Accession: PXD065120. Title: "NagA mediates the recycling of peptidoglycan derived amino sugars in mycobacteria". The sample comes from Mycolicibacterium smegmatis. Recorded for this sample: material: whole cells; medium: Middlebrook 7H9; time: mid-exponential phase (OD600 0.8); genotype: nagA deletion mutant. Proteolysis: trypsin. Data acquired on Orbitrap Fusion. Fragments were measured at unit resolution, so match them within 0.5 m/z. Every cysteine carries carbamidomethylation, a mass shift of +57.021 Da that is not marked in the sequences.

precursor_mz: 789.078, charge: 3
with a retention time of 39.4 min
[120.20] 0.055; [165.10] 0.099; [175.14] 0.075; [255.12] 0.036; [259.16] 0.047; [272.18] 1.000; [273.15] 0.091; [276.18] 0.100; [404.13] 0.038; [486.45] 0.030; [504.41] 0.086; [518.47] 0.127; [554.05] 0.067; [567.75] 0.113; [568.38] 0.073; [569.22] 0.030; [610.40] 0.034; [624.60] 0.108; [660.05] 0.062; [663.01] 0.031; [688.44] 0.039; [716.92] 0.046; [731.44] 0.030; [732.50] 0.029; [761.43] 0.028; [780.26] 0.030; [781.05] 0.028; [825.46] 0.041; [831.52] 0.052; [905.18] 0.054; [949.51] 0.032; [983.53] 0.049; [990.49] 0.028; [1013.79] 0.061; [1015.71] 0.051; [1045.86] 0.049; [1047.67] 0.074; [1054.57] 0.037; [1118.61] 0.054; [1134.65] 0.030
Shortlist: {"FQQAGHRPIVLAGGATGM[Oxidation]IGDPR": "99%"}
Calculated monoisotopic mass: 2364.2121 Da | Bonds covered: 13 of 22 | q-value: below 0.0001 | Protein's organism: Mycolicibacterium smegmatis | Observed mass: 2364.212 Da | Residues whose order the peaks leave open: F1-Q2, Q3-R7, P8-I9, A15-T16, I19-D21
Fragment assignments:
| m/z | ion |
|---|---|
| 272.18 | y2 |
| 518.47 | b9++ |
| 567.75 | b10++ |
| 624.60 | b11++ |
| 276.18 | b2 |
| 504.41 | a5 |
| 175.14 | y1 |
| 660.05 | b12++ |
| 1118.61 | y12 |
| 905.18 | b18++ |
| 831.52 | b17++ |
| 1045.86 | y21++ |
| 259.16 | b2-NH3 |
| 716.92 | b14++ |
| 825.46 | b7 |
| 688.44 | b13++ |
| 255.12 | y2-NH3 |
| 1134.65 | b10 |
| 990.49 | y10 |
| 761.43 | y7 |